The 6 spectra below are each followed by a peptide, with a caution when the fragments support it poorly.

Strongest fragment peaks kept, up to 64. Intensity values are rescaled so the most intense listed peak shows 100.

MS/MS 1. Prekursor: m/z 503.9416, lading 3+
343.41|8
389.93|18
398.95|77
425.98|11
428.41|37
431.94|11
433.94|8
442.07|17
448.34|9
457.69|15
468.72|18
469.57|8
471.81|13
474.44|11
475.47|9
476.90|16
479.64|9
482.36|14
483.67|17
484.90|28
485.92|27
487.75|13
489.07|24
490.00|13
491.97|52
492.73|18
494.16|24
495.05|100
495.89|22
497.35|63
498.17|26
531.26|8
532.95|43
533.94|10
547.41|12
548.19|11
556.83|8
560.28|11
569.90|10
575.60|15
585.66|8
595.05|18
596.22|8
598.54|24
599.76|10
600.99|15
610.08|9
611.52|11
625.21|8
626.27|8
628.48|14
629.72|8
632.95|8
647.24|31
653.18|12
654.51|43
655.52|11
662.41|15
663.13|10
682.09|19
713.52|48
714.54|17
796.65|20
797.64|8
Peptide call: SEAKPSLPATHVGSK at M+1
Conf.: 0.98
Not ruled out: none in contention
Matched intensity: 26%; Backbone bonds with an ion: 7 of 14; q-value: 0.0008; Taxon: Selaginella moellendorffii; Measured neutral mass: 1508.803 Da (M+1 peak)
Peak labels:
343.41|8 [unknown]
389.93|18 [unknown]
398.95|77 [y(8)²⁺]
425.98|11 [unknown]
428.41|37 [unknown]
431.94|11 [unknown]
433.94|8 [unknown]
442.07|17 [unknown]
448.34|9 [unknown]
457.69|15 [unknown]
468.72|18 [unknown]
469.57|8 [unknown]
471.81|13 [unknown]
474.44|11 [unknown]
475.47|9 [unknown]
476.90|16 [unknown]
479.64|9 [unknown]
482.36|14 [unknown]
483.67|17 [unknown]
484.90|28 [unknown]
485.92|27 [unknown]
487.75|13 [unknown]
489.07|24 [unknown]
490.00|13 [unknown]
491.97|52 [b(10)²⁺]
492.73|18 [unknown]
494.16|24 [unknown]
495.05|100 [unknown]
495.89|22 [unknown]
497.35|63 [unknown]
498.17|26 [unknown]
531.26|8 [unknown]
532.95|43 [unknown]
533.94|10 [unknown]
547.41|12 [y(11)²⁺]
548.19|11 [unknown]
556.83|8 [unknown]
560.28|11 [unknown]
569.90|10 [unknown]
575.60|15 [unknown]
585.66|8 [unknown]
595.05|18 [unknown]
596.22|8 [unknown]
598.54|24 [unknown]
599.76|10 [unknown]
600.99|15 [unknown]
610.08|9 [b(12)²⁺]
611.52|11 [y(12)²⁺ or y(6)-NH3]
625.21|8 [unknown]
626.27|8 [unknown]
628.48|14 [y(6)]
629.72|8 [unknown]
632.95|8 [unknown]
647.24|31 [y(13)²⁺]
653.18|12 [unknown]
654.51|43 [unknown]
655.52|11 [unknown]
662.41|15 [unknown]
663.13|10 [unknown]
682.09|19 [b(14)²⁺]
713.52|48 [b(7)]
714.54|17 [b(7) M+1]
796.65|20 [y(8)]
797.64|8 [y(8) M+1]

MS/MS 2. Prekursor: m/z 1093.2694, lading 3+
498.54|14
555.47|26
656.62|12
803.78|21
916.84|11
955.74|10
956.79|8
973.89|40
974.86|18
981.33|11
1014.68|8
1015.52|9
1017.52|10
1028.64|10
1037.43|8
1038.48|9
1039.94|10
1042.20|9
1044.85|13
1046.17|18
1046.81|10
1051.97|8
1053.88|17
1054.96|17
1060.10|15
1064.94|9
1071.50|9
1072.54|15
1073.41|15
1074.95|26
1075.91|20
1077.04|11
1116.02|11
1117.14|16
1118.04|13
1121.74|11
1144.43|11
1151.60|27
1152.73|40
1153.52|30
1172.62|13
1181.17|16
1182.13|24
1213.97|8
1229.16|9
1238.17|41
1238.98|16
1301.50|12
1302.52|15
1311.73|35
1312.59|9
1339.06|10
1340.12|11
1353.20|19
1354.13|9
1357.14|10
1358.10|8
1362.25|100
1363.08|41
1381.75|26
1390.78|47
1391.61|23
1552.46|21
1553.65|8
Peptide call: SDATPRPGVAIGEQ[Deamidated]VLDLSAIAAAGLFTGPLLR
Conf.: 0.50
Not ruled out: SDATPRPGVAIGEQVLDLSAIAAAGLFTGPLLR at M+1 - 0.20
Measured neutral mass: 3276.786 Da
Peak labels (best match):
498.54|14 [y(4)]
555.47|26 [y(5)]
656.62|12 [y(6)]
803.78|21 [y(7)]
916.84|11 [y(8)]
955.74|10 [y(9)-H2O]
956.79|8 [unknown]
973.89|40 [y(9)]
974.86|18 [y(9) M+1]
981.33|11 [b(20)-H2O²⁺]
1014.68|8 [unknown]
1015.52|9 [unknown]
1017.52|10 [unknown]
1028.64|10 [unknown]
1037.43|8 [unknown]
1038.48|9 [unknown]
1039.94|10 [unknown]
1042.20|9 [unknown]
1044.85|13 [y(10)]
1046.17|18 [unknown]
1046.81|10 [b(21)²⁺]
1051.97|8 [unknown]
1053.88|17 [unknown]
1054.96|17 [unknown]
1060.10|15 [unknown]
1064.94|9 [unknown]
1071.50|9 [unknown]
1072.54|15 [unknown]
1073.41|15 [unknown]
1074.95|26 [unknown]
1075.91|20 [unknown]
1077.04|11 [unknown]
1116.02|11 [y(11)]
1117.14|16 [unknown]
1118.04|13 [unknown]
1121.74|11 [unknown]
1144.43|11 [b(24)-H2O²⁺]
1151.60|27 [unknown]
1152.73|40 [unknown]
1153.52|30 [unknown]
1172.62|13 [unknown]
1181.17|16 [unknown]
1182.13|24 [unknown]
1213.97|8 [unknown]
1229.16|9 [unknown]
1238.17|41 [b(26)²⁺]
1238.98|16 [unknown]
1301.50|12 [unknown]
1302.52|15 [unknown]
1311.73|35 [b(27)²⁺]
1312.59|9 [unknown]
1339.06|10 [unknown]
1340.12|11 [unknown]
1353.20|19 [unknown]
1354.13|9 [unknown]
1357.14|10 [unknown]
1358.10|8 [unknown]
1362.25|100 [b(28)²⁺]
1363.08|41 [unknown]
1381.75|26 [unknown]
1390.78|47 [b(29)²⁺]
1391.61|23 [unknown]
1552.46|21 [b(32)²⁺]
1553.65|8 [unknown]

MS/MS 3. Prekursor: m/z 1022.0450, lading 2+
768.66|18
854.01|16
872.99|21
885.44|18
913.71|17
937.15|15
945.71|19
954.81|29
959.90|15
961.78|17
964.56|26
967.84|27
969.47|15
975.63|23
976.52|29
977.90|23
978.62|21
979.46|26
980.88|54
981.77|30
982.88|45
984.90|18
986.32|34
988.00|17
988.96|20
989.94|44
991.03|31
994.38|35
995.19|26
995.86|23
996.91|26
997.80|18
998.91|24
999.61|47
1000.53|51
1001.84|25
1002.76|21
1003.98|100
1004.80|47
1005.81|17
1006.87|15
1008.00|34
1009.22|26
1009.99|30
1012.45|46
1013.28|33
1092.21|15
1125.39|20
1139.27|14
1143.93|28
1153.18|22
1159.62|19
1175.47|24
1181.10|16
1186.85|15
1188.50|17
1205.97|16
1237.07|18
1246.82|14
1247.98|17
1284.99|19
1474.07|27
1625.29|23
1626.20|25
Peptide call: TVVLRPENGFAVPEDELR at M+2
Conf.: 0.35
Not ruled out: none in contention
Measured neutral mass: 2042.075 Da (M+2 peak)
Peak labels:
768.66|18 [unknown]
854.01|16 [unknown]
872.99|21 [unknown]
885.44|18 [unknown]
913.71|17 [unknown]
937.15|15 [unknown]
945.71|19 [unknown]
954.81|29 [unknown]
959.90|15 [unknown]
961.78|17 [unknown]
964.56|26 [unknown]
967.84|27 [unknown]
969.47|15 [unknown]
975.63|23 [unknown]
976.52|29 [unknown]
977.90|23 [unknown]
978.62|21 [unknown]
979.46|26 [unknown]
980.88|54 [unknown]
981.77|30 [unknown]
982.88|45 [unknown]
984.90|18 [unknown]
986.32|34 [unknown]
988.00|17 [unknown]
988.96|20 [unknown]
989.94|44 [unknown]
991.03|31 [unknown]
994.38|35 [unknown]
995.19|26 [unknown]
995.86|23 [unknown]
996.91|26 [unknown]
997.80|18 [unknown]
998.91|24 [unknown]
999.61|47 [unknown]
1000.53|51 [unknown]
1001.84|25 [unknown]
1002.76|21 [unknown]
1003.98|100 [unknown]
1004.80|47 [unknown]
1005.81|17 [unknown]
1006.87|15 [unknown]
1008.00|34 [unknown]
1009.22|26 [unknown]
1009.99|30 [unknown]
1012.45|46 [prec-H2O²⁺]
1013.28|33 [unknown]
1092.21|15 [unknown]
1125.39|20 [unknown]
1139.27|14 [unknown]
1143.93|28 [unknown]
1153.18|22 [unknown]
1159.62|19 [unknown]
1175.47|24 [unknown]
1181.10|16 [unknown]
1186.85|15 [unknown]
1188.50|17 [unknown]
1205.97|16 [unknown]
1237.07|18 [unknown]
1246.82|14 [unknown]
1247.98|17 [unknown]
1284.99|19 [unknown]
1474.07|27 [unknown]
1625.29|23 [unknown]
1626.20|25 [unknown]

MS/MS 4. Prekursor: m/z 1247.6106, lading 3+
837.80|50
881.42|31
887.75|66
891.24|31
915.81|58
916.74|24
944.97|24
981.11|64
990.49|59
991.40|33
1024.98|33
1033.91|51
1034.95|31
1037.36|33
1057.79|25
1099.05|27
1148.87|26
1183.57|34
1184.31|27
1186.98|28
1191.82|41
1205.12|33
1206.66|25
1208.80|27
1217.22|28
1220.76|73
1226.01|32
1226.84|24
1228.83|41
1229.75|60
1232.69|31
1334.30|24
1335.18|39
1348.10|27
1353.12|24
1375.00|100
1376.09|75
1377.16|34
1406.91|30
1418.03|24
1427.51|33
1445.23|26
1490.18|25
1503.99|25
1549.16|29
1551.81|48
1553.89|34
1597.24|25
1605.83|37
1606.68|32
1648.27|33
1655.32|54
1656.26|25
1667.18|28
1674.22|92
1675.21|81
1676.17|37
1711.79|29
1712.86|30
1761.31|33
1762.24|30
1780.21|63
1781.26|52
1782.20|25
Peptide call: SFDN[Deamidated]LDNWREEFLIQASPSDPENFPFIVLGNK at M+1
Conf.: 0.30
Not ruled out: SFDNLDNWREEFLIQ[Deamidated]ASPSDPENFPFIVLGNK at M+1 - 0.25; SFDNLDN[Deamidated]WREEFLIQASPSDPENFPFIVLGNK at M+1 - 0.25; SFDNLDNWREEFLIQASPSDPEN[Deamidated]FPFIVLGNK at M+1 - 0.10
Taxon: Selaginella moellendorffii; Measured neutral mass: 3739.810 Da (M+1 peak)
Peak labels (best match):
837.80|50 [unknown]
881.42|31 [y(16)²⁺]
887.75|66 [y(8)]
891.24|31 [b(14)²⁺]
915.81|58 [unknown]
916.74|24 [unknown]
944.97|24 [unknown]
981.11|64 [unknown]
990.49|59 [unknown]
991.40|33 [unknown]
1024.98|33 [unknown]
1033.91|51 [unknown]
1034.95|31 [unknown]
1037.36|33 [y(19)²⁺]
1057.79|25 [unknown]
1099.05|27 [unknown]
1148.87|26 [y(10)]
1183.57|34 [unknown]
1184.31|27 [unknown]
1186.98|28 [unknown]
1191.82|41 [unknown]
1205.12|33 [unknown]
1206.66|25 [unknown]
1208.80|27 [unknown]
1217.22|28 [unknown]
1220.76|73 [unknown]
1226.01|32 [unknown]
1226.84|24 [unknown]
1228.83|41 [unknown]
1229.75|60 [unknown]
1232.69|31 [unknown]
1334.30|24 [unknown]
1335.18|39 [unknown]
1348.10|27 [unknown]
1353.12|24 [unknown]
1375.00|100 [y(12)]
1376.09|75 [y(12) M+1]
1377.16|34 [unknown]
1406.91|30 [unknown]
1418.03|24 [unknown]
1427.51|33 [b(24)²⁺]
1445.23|26 [unknown]
1490.18|25 [y(13)]
1503.99|25 [unknown]
1549.16|29 [unknown]
1551.81|48 [unknown]
1553.89|34 [unknown]
1597.24|25 [unknown]
1605.83|37 [unknown]
1606.68|32 [unknown]
1648.27|33 [unknown]
1655.32|54 [unknown]
1656.26|25 [unknown]
1667.18|28 [unknown]
1674.22|92 [y(15)]
1675.21|81 [y(15) M+1]
1676.17|37 [unknown]
1711.79|29 [unknown]
1712.86|30 [unknown]
1761.31|33 [y(16)]
1762.24|30 [y(16) M+1]
1780.21|63 [unknown]
1781.26|52 [unknown]
1782.20|25 [unknown]

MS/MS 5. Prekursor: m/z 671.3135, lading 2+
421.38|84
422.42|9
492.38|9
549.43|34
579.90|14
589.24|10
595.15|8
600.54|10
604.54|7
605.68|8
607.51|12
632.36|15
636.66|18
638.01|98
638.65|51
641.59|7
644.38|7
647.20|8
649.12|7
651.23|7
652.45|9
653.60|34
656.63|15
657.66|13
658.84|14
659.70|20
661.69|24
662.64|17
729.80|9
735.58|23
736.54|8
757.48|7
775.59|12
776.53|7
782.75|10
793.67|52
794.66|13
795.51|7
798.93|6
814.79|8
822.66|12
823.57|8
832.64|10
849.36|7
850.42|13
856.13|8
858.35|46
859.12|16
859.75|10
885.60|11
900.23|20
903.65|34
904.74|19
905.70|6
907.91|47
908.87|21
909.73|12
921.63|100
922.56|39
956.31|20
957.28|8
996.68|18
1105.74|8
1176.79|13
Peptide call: TMISSSWGAPSAF
Conf.: 0.99
Not ruled out: none in contention
Matched intensity: 42%; Backbone bonds with an ion: 8 of 12; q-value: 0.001; Measured neutral mass: 1340.612 Da
Peak labels:
421.38|84 [y(4)]
422.42|9 [y(4) M+1]
492.38|9 [y(5)]
549.43|34 [y(6)]
579.90|14 [unknown]
589.24|10 [unknown]
595.15|8 [unknown]
600.54|10 [unknown]
604.54|7 [unknown]
605.68|8 [unknown]
607.51|12 [b(6)]
632.36|15 [unknown]
636.66|18 [unknown]
638.01|98 [unknown]
638.65|51 [unknown]
641.59|7 [unknown]
644.38|7 [unknown]
647.20|8 [unknown]
649.12|7 [unknown]
651.23|7 [unknown]
652.45|9 [unknown]
653.60|34 [unknown]
656.63|15 [unknown]
657.66|13 [unknown]
658.84|14 [unknown]
659.70|20 [unknown]
661.69|24 [unknown]
662.64|17 [unknown]
729.80|9 [unknown]
735.58|23 [y(7)]
736.54|8 [y(7) M+1]
757.48|7 [unknown]
775.59|12 [b(7)-H2O]
776.53|7 [unknown]
782.75|10 [unknown]
793.67|52 [b(7)]
794.66|13 [b(7) M+1]
795.51|7 [unknown]
798.93|6 [unknown]
814.79|8 [unknown]
822.66|12 [y(8)]
823.57|8 [y(8) M+1]
832.64|10 [b(8)-H2O]
849.36|7 [unknown]
850.42|13 [unknown]
856.13|8 [unknown]
858.35|46 [unknown]
859.12|16 [unknown]
859.75|10 [unknown]
885.60|11 [unknown]
900.23|20 [unknown]
903.65|34 [b(9)-H2O]
904.74|19 [b(9)-H2O M+1]
905.70|6 [unknown]
907.91|47 [unknown]
908.87|21 [unknown]
909.73|12 [unknown]
921.63|100 [b(9)]
922.56|39 [b(9) M+1]
956.31|20 [unknown]
957.28|8 [unknown]
996.68|18 [y(10)]
1105.74|8 [b(11)]
1176.79|13 [b(12)]

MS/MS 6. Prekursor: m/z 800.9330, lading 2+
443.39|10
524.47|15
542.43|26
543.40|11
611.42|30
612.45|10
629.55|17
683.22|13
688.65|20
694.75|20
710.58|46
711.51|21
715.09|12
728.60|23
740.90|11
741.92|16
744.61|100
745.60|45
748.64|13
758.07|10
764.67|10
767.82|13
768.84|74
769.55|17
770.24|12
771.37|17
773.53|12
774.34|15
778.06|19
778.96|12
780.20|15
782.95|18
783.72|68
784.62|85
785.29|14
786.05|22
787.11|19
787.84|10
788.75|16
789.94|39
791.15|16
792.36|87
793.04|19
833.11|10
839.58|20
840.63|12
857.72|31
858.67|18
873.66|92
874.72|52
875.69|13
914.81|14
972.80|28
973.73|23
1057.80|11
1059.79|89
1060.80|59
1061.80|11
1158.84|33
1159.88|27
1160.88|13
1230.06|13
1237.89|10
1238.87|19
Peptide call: ATQAAVSVEPSTLQAK
Conf.: 0.90
Not ruled out: none in contention
Matched intensity: 52%; Backbone bonds with an ion: 6 of 15; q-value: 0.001; Measured neutral mass: 1599.851 Da
Peak labels:
443.39|10 [b(5)]
524.47|15 [b(6)-H2O]
542.43|26 [b(6)]
543.40|11 [b(6) M+1]
611.42|30 [b(7)-H2O]
612.45|10 [unknown]
629.55|17 [b(7)]
683.22|13 [unknown]
688.65|20 [unknown]
694.75|20 [unknown]
710.58|46 [b(8)-H2O]
711.51|21 [unknown]
715.09|12 [y(14)²⁺]
728.60|23 [b(8)]
740.90|11 [unknown]
741.92|16 [unknown]
744.61|100 [y(7)]
745.60|45 [y(7) M+1]
748.64|13 [unknown]
758.07|10 [unknown]
764.67|10 [unknown]
767.82|13 [unknown]
768.84|74 [unknown]
769.55|17 [unknown]
770.24|12 [unknown]
771.37|17 [unknown]
773.53|12 [unknown]
774.34|15 [unknown]
778.06|19 [unknown]
778.96|12 [unknown]
780.20|15 [unknown]
782.95|18 [unknown]
783.72|68 [unknown]
784.62|85 [unknown]
785.29|14 [unknown]
786.05|22 [unknown]
787.11|19 [unknown]
787.84|10 [unknown]
788.75|16 [unknown]
789.94|39 [unknown]
791.15|16 [unknown]
792.36|87 [prec-H2O²⁺]
793.04|19 [unknown]
833.11|10 [unknown]
839.58|20 [b(9)-H2O]
840.63|12 [unknown]
857.72|31 [b(9)]
858.67|18 [b(9) M+1]
873.66|92 [y(8)]
874.72|52 [y(8) M+1]
875.69|13 [unknown]
914.81|14 [unknown]
972.80|28 [y(9)]
973.73|23 [unknown]
1057.80|11 [unknown]
1059.79|89 [y(10)]
1060.80|59 [y(10) M+1]
1061.80|11 [unknown]
1158.84|33 [y(11)]
1159.88|27 [y(11) M+1]
1160.88|13 [unknown]
1230.06|13 [unknown]
1237.89|10 [b(13)-H2O]
1238.87|19 [unknown]

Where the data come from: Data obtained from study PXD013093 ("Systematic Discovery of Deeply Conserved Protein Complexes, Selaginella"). The sample was taken from Selaginella moellendorffii. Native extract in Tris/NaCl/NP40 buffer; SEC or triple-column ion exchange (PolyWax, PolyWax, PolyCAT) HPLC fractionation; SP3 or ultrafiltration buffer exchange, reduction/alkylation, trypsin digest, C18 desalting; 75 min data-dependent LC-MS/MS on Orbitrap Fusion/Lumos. Peptides were generated by digestion with trypsin. Instrument | Orbitrap Fusion Lumos. Fragment tolerance: 0.5 m/z.